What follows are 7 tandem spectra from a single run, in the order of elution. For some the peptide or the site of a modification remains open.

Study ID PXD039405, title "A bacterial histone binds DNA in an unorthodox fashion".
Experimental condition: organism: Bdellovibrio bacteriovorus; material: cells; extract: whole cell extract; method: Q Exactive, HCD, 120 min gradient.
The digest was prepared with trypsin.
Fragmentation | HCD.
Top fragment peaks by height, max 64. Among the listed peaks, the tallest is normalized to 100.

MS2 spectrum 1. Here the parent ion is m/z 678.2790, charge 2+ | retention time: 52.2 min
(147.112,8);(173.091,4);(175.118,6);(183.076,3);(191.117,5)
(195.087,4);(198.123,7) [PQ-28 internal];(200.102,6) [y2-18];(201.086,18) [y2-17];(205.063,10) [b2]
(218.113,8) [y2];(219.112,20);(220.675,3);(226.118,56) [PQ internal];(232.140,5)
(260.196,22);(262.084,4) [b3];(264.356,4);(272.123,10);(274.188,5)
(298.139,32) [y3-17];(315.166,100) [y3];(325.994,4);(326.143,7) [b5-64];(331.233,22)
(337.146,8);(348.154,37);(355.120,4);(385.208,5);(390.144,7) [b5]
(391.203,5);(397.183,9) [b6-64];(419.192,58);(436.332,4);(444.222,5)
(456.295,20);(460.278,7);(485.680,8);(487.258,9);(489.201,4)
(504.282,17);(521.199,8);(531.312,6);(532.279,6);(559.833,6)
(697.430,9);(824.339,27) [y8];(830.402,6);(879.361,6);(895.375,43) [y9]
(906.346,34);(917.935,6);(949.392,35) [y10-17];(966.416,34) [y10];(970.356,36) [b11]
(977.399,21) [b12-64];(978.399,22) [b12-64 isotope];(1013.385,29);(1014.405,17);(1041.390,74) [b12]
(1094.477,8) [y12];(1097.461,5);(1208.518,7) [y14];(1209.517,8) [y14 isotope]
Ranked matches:
#1 M(ox)GGGAAAGTEEAPQA plus a sodium ion in place of a proton (+21.982 Da), site not determined (90%)
Species: Bdellovibrio bacteriovorus

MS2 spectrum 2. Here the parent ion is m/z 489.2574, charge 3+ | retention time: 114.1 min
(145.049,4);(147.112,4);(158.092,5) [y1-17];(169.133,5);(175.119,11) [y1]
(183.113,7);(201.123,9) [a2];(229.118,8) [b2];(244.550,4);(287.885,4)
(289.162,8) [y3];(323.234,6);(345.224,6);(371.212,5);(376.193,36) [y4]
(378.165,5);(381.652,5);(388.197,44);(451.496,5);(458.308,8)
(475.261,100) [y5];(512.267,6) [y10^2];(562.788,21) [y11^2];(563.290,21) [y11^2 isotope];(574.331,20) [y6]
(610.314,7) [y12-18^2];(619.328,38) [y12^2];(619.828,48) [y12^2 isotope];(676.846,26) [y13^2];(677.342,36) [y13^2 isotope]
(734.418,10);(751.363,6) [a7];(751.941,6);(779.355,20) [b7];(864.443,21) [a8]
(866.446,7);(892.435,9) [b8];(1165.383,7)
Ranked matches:
#1 LDLTEANIVVSGGR plus a sodium ion in place of a proton (+21.982 Da), site not determined (90%)
Species: Bdellovibrio bacteriovorus

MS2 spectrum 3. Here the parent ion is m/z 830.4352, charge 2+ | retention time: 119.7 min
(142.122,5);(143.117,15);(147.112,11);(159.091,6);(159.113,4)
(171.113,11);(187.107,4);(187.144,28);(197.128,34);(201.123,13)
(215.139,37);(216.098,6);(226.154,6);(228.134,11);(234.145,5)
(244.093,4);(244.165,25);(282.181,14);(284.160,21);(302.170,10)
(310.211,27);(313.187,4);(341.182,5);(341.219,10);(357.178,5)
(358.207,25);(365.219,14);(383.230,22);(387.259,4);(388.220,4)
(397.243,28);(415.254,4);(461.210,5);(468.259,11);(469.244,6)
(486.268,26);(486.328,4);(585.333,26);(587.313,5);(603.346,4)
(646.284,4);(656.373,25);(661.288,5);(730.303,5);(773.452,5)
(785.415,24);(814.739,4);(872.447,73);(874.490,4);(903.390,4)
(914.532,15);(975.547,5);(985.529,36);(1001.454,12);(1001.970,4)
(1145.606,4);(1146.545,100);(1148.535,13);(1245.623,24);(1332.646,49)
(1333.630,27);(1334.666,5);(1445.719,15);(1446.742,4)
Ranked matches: unknown

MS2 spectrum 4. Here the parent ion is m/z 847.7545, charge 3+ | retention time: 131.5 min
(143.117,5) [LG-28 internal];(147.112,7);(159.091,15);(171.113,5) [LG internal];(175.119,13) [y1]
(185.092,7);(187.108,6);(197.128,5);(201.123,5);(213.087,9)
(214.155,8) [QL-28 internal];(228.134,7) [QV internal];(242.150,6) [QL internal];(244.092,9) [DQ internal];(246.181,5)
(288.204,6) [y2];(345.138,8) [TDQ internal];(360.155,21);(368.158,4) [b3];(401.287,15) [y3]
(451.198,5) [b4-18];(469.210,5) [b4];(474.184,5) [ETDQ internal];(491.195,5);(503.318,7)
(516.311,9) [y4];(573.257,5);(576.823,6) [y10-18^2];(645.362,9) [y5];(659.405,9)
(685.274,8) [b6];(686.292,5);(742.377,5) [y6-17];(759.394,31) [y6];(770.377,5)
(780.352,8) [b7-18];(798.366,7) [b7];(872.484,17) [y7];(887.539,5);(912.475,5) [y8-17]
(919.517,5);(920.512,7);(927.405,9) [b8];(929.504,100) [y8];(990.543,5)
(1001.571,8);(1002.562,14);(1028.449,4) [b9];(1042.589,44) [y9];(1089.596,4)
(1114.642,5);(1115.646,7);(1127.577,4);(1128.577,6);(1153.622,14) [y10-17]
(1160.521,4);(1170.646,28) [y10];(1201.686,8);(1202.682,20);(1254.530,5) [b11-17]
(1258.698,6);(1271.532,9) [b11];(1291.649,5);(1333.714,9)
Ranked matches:
#1 YGFTTDIETDQVQLGLNEDIIR selected as M+1 (98%)
Calculated mass: 2539.2442 Da | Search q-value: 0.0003 | Species: Bdellovibrio bacteriovorus

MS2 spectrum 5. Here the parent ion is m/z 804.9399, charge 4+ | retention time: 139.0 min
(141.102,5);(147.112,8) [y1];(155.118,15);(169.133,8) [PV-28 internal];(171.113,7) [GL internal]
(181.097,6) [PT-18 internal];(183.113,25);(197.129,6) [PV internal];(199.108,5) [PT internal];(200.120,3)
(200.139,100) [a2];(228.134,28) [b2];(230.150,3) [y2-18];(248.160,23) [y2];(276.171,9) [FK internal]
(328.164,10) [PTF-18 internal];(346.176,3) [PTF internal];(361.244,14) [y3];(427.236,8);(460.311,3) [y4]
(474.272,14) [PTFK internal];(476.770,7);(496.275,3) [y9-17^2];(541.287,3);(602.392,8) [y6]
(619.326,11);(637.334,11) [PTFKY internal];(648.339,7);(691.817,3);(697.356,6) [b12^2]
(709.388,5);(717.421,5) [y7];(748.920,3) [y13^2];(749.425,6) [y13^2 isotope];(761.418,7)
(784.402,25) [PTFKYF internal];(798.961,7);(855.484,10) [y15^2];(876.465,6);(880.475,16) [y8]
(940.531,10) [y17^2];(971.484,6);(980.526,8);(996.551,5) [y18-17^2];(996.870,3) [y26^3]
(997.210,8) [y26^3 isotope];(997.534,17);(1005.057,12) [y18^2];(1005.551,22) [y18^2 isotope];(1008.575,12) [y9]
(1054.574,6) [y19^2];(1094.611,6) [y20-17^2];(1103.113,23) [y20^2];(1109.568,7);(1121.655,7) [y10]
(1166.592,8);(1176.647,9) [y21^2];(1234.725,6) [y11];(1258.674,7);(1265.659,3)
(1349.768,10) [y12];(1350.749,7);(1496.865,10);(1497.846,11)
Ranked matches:
#1 NLPTFKYFPVEGLNVFDLLKYDAAVITK selected as M+1 (99%)
Calculated mass: 3214.7318 Da | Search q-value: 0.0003 | Species: Bdellovibrio bacteriovorus

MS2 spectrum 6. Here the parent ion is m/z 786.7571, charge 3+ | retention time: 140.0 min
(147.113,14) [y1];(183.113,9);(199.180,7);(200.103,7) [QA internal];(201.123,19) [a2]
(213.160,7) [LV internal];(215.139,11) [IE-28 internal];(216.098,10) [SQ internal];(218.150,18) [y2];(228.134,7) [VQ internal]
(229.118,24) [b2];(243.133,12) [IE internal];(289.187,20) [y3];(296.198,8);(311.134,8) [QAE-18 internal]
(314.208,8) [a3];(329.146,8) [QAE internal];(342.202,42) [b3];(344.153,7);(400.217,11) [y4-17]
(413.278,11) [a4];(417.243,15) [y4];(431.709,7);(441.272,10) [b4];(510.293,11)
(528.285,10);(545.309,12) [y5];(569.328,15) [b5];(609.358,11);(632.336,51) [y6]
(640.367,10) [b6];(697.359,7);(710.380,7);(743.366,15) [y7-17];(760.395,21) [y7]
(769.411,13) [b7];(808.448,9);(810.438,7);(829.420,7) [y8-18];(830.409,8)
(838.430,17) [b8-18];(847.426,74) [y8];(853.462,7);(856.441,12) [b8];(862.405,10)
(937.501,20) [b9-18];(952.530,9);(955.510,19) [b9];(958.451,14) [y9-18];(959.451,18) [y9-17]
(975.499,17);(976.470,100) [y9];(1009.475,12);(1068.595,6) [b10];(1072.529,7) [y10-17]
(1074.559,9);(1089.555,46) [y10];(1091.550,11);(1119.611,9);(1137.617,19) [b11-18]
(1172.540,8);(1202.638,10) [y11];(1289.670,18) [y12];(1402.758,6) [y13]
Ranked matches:
#1 LDLVQAESVLSLIESQSQQAAK selected as M+1 (99%)
Calculated mass: 2356.2486 Da | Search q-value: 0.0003 | Species: Bdellovibrio bacteriovorus

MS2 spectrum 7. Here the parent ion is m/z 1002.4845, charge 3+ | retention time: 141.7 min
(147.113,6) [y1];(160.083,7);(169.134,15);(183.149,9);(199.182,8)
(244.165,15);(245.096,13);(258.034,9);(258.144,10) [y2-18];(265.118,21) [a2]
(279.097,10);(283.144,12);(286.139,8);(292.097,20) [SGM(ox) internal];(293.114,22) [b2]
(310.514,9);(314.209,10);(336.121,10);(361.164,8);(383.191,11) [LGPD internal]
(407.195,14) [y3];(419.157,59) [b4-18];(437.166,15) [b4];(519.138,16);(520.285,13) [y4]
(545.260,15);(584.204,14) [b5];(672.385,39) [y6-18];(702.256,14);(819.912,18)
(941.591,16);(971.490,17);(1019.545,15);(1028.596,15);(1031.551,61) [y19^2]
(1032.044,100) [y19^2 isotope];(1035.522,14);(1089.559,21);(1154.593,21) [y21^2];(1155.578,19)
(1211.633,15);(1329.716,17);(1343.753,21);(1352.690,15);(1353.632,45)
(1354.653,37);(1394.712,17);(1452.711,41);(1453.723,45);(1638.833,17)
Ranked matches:
#1 YESGM(ox)IMDPITLGPDHLVEEAVALMEK selected as M+1 (85%)
Calculated mass: 3003.4279 Da | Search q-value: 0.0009 | Species: Bdellovibrio bacteriovorus